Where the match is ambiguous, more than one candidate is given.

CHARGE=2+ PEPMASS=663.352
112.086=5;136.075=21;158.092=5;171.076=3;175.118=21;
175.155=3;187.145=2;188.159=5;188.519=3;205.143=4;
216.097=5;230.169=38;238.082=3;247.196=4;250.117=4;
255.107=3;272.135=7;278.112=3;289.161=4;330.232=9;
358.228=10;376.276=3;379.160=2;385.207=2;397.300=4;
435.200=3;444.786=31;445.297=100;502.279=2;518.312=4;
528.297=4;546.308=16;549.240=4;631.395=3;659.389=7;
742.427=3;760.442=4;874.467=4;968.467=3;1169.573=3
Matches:
1. (tmt)-QSTITNYNR | 99%
PTMs: a TMT 6/10/11-plex tag on the N-terminus
Molecular formula: C53[13C]4H93N16[15N]O19
Theoretical neutral mass: 1324.6938 Da
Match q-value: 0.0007
Source protein: Coiled-coil domain 40 molecular ruler complex subunit (ccdc40, A0A671TGZ0)
Location: 551-559
Protein's organism: Sparus aurata
Measured neutral mass: 1324.689 Da
Order not shown by the fragments: S2-T3, N6-Y7
Interpreted peaks:
112.086=5 (imm(R-NH3));136.075=21 (imm(Y));158.092=5 (y1-NH3);171.076=3 (none);175.118=21 (y1);
175.155=3 (none);187.145=2 (none);188.159=5 (none);188.519=3 (none);205.143=4 (none);
216.097=5 (none);230.169=38 (whole tag);238.082=3 (none);247.196=4 (none);250.117=4 (none);
255.107=3 (none);272.135=7 (y2-NH3);278.112=3 (none);289.161=4 (y2);330.232=9 (a1);
358.228=10 (b1);376.276=3 (none);379.160=2 (int. TNY);385.207=2 (none);397.300=4 (none);
435.200=3 (y3-NH3);444.786=31 (none);445.297=100 (none);502.279=2 (none);518.312=4 (a3);
528.297=4 (b3-H2O);546.308=16 (b3);549.240=4 (y4-NH3);631.395=3 (a4);659.389=7 (b4);
742.427=3 (b5-H2O);760.442=4 (b5);874.467=4 (none);968.467=3 (y8);1169.573=3 (none)

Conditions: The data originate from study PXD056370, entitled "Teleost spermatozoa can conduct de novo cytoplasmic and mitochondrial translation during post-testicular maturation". The sample was obtained from Sparus aurata. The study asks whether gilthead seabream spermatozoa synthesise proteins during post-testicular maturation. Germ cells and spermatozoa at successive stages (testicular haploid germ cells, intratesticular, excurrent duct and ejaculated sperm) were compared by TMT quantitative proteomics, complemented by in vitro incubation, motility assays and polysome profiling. Proteolysis: trypsin. Fragmentation type: HCD.